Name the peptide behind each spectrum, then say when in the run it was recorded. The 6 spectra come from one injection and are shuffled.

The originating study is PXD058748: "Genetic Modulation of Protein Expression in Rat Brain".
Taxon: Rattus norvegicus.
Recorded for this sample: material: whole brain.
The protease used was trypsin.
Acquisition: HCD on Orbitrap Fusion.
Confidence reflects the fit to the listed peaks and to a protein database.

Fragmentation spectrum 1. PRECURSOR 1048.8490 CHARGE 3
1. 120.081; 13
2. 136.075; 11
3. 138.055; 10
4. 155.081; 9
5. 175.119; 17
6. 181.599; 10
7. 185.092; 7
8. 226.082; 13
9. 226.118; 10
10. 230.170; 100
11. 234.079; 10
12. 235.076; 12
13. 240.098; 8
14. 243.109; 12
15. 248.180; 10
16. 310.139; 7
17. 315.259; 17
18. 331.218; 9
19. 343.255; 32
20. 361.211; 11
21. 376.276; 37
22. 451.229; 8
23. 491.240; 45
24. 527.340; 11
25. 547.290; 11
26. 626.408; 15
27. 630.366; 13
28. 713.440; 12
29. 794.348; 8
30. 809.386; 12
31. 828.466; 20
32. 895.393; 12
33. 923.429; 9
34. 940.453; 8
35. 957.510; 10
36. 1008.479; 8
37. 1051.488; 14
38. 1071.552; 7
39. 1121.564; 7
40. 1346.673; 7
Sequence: [TMT6plex]-LPSVSDENENQLAGDGPALLTTSDGAMGR (firm)
Fragment annotation:
  230.170 tag ion
  491.240 y5
  343.255 b1
  828.466 b6
  175.119 y1
  315.259 a1
  626.408 b4
  713.440 b5
  895.393 y9
  527.340 b3
  957.510 b7
  226.118 GPA internal
  1008.479 y10
  794.348 y8
  1346.673 y14
  1121.564 y11
  1071.552 b8
RT (min): 49.0

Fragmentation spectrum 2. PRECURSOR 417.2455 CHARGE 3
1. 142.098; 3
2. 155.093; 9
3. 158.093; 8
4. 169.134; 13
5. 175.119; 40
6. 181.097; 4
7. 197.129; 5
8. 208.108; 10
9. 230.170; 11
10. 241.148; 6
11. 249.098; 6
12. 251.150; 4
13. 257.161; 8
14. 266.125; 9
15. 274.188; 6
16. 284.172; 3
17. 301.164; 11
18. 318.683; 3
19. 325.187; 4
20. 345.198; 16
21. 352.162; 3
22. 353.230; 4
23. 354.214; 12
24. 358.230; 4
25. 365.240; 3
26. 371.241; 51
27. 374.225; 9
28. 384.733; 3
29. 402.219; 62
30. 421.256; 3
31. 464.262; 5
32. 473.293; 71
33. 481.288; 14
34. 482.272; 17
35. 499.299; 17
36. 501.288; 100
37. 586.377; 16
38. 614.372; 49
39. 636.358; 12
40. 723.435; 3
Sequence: [TMT6plex]-DGVLHQPVR (firm)
Fragment annotation:
  501.288 b3
  473.293 a3
  402.219 b2
  371.241 y3
  614.372 b4
  175.119 y1
  482.272 y4-NH3
  499.299 y4
  586.377 a4
  345.198 b1
  481.288 y4-H2O
  169.134 PV-CO internal
  636.358 y5
  354.214 y3-NH3
  230.170 tag ion
  374.225 a2
  266.125 HQ internal
  257.161 y2-NH3
  158.093 y1-NH3
  274.188 y2
  197.129 PV internal
  325.187 QPV internal
  251.150 LH internal
  353.230 y3-H2O
  318.683 y5^2+
RT (min): 14.7

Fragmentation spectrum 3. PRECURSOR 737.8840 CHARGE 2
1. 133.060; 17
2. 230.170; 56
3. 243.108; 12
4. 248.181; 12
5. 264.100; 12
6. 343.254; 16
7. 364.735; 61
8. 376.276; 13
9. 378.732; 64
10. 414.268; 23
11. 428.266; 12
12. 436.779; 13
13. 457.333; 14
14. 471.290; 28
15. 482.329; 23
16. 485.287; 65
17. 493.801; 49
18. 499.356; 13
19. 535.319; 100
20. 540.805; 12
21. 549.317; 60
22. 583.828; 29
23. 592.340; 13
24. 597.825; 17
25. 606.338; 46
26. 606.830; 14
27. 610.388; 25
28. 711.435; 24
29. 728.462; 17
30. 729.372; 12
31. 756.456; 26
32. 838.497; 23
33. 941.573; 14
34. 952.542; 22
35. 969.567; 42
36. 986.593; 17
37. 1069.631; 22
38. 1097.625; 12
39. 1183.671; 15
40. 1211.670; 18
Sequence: [TMT6plex]-LRQEVNQNMN (firm)
Fragment annotation:
  485.287 b6^2+
  549.317 b7^2+
  230.170 tag ion
  606.338 b8^2+
  969.567 b6
  756.456 b4
  610.388 b3-NH3
  482.329 b2-NH3
  838.497 b5-NH3
  1069.631 a7
  952.542 b6-NH3
  1211.670 b8
  597.825 b8-NH3^2+
  728.462 a4
  133.060 y1
  343.254 b1
  1183.671 a8
  941.573 a6
  499.356 b2
  428.266 b5^2+
  243.108 NQ internal
  729.372 precursor-NH3^2+
  540.805 b7-NH3^2+
  1097.625 b7
  264.100 y2
RT (min): 19.1

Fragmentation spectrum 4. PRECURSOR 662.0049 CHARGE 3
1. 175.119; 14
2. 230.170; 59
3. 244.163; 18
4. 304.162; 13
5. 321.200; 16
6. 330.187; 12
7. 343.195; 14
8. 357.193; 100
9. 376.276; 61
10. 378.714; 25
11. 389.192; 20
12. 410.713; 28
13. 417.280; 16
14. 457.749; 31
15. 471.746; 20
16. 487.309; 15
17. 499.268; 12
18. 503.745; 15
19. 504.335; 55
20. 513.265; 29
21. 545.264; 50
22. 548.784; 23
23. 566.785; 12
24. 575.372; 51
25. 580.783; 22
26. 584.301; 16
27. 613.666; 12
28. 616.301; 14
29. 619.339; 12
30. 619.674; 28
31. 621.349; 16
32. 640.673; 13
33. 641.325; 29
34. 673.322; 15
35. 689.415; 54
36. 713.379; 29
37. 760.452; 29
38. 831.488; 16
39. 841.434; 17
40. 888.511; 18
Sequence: [TMT6plex]-REM[Oxidation]DQTM[Oxidation]AANAQK[TMT6plex] (firm)
Fragment annotation:
  376.276 y1
  230.170 tag ion
  504.335 y2
  689.415 y4
  575.372 y3
  713.379 b4-CH4SO
  760.452 y5
  389.192 b4^2+
  841.434 b5-CH4SO
  831.488 y6
  503.745 b6^2+
  487.309 y2-NH3
  640.673 precursor-CH4SO^3+
RT (min): 10.7

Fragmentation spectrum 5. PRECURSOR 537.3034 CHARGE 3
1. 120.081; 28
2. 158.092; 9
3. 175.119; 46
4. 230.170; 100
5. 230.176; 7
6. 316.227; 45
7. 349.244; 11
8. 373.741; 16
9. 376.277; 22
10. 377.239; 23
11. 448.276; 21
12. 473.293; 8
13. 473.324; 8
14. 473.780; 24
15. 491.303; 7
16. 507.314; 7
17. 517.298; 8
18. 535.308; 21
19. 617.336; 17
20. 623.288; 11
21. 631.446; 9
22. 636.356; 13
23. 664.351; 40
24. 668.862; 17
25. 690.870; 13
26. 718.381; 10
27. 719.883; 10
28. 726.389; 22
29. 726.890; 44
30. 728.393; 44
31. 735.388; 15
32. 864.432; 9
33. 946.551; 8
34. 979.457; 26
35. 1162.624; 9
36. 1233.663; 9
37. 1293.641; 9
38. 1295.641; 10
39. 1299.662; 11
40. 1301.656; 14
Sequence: [TMT6plex]-FASEAEDK[TMT6plex]VR (firm)
Fragment annotation:
  230.170 tag ion
  175.119 y1
  316.227 y3^2+
  664.351 b4
  120.081 imm. F
  979.457 b7
  473.780 y6^2+
  377.239 b1
  448.276 b2
  535.308 b3
  668.862 b8^2+
  617.336 y9^2+
  373.741 y4^2+
  735.388 b5
  636.356 a4
  349.244 a1
  1162.624 y8
  158.092 y1-NH3
  1233.663 y9
  864.432 b6
  631.446 y3
  517.298 b3-H2O
  473.293 DK[TMT6plex] internal
  946.551 y6
  507.314 a3
RT (min): 25.0

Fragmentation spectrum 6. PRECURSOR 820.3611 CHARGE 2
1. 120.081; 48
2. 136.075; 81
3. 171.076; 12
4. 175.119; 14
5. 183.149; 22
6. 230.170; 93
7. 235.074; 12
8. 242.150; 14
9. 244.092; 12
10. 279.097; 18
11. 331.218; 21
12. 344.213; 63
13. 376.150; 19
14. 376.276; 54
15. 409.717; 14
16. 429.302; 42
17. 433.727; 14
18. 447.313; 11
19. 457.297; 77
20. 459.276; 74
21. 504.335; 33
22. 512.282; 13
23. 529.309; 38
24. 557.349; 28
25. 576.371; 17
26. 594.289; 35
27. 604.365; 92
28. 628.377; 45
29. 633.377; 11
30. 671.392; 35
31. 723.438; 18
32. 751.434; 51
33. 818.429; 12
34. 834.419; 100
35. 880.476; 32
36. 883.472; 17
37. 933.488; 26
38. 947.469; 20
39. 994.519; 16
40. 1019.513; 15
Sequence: [TMT6plex]-NIFFENSM[Oxidation]DDY (firm)
Fragment annotation:
  230.170 tag ion
  604.365 b3
  136.075 imm. Y
  457.297 b2
  344.213 b1
  751.434 b4
  120.081 imm. F
  429.302 a2
  880.476 b5
  723.438 a4
  279.097 y2-H2O
  576.371 a3
  994.519 b6
Probable co-eluting peptide: [TMT6plex]-TQPYDVYDQVEFDVPIGSR (3+), giving y1 175.119, b2 459.276, y5 529.309, y6 628.377, b5 834.419, b6 933.488, y9 1019.513
RT (min): 50.3